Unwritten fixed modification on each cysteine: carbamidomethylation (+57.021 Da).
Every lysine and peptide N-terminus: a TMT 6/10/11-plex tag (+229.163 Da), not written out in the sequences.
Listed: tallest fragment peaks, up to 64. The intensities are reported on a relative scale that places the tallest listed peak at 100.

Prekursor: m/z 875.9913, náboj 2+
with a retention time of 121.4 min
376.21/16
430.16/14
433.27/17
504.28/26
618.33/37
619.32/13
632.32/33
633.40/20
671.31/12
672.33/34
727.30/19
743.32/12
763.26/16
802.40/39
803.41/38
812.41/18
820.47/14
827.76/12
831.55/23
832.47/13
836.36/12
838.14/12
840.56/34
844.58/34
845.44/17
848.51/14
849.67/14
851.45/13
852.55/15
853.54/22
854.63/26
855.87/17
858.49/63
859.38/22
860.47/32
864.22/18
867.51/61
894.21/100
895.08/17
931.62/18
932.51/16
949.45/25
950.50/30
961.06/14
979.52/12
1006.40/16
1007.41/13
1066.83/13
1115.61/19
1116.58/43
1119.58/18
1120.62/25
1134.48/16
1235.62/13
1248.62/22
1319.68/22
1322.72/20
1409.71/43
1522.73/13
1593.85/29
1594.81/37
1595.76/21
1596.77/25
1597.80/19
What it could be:
#1 LSSTW(+15.99)EGIQAGK 75%
Observed mass: 1749.968 Da
Ions assigned:
376.21/16 (y1+)
430.16/14 (b2+)
433.27/17 (y2+)
504.28/26 (y3+)
618.33/37 (b4+)
619.32/13 (b4+ isotope)
632.32/33 (y4+)
633.40/20 (?)
671.31/12 (?)
672.33/34 (?)
727.30/19 (?)
743.32/12 (?)
763.26/16 (?)
802.40/39 (y6+)
803.41/38 (?)
812.41/18 (?)
820.47/14 (b5+)
827.76/12 (?)
831.55/23 (?)
832.47/13 (?)
836.36/12 (?)
838.14/12 (?)
840.56/34 (?)
844.58/34 (?)
845.44/17 (?)
848.51/14 (?)
849.67/14 (?)
851.45/13 (?)
852.55/15 (?)
853.54/22 (?)
854.63/26 (?)
855.87/17 (?)
858.49/63 (?)
859.38/22 (?)
860.47/32 (?)
864.22/18 (?)
867.51/61 (?)
894.21/100 (?)
895.08/17 (?)
931.62/18 (y7+)
932.51/16 (?)
949.45/25 (b6+)
950.50/30 (?)
961.06/14 (?)
979.52/12 (?)
1006.40/16 (b7+)
1007.41/13 (?)
1066.83/13 (?)
1115.61/19 (?)
1116.58/43 (y8-NH3+)
1119.58/18 (b8+)
1120.62/25 (?)
1134.48/16 (?)
1235.62/13 (?)
1248.62/22 (?)
1319.68/22 (?)
1322.72/20 (?)
1409.71/43 (?)
1522.73/13 (?)
1593.85/29 (?)
1594.81/37 (?)
1595.76/21 (?)
1596.77/25 (?)
1597.80/19 (?)

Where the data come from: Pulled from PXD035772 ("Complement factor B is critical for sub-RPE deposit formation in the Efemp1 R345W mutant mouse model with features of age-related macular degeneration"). The analysed material came from Mus musculus. The study tests whether alternative complement pathway factor B (Cfb) is needed for sub-RPE deposit formation in Efemp1 R345W knock-in mice, a model with features of age-related macular degeneration. Eye proteomes from aged mice of different genotypes were compared by TMT11 multiplexed quantitative proteomics. All runs are fractions of one pooled labelled sample. Proteins were digested with trypsin. MS instrument: Orbitrap Fusion Lumos | fragmentation: CID. Fragment tolerance: 0.5 m/z.